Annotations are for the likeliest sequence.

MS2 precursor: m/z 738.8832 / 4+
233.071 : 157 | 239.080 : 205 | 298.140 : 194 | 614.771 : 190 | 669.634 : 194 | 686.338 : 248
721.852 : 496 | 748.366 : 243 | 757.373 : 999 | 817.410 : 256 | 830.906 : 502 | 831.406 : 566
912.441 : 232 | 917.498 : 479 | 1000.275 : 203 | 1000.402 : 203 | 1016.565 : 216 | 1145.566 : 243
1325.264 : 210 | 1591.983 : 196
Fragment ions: none
Candidate: no peptide assigned
Neutral mass: 2951.504 Da

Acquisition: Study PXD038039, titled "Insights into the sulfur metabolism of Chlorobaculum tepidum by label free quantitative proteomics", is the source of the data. Material from Chlorobaculum tepidum TLS was analysed. Conditions of this sample: material: whole cell lysate; time: 40 hours post incubation. The digest was prepared with trypsin. The method of fragmentation was HCD.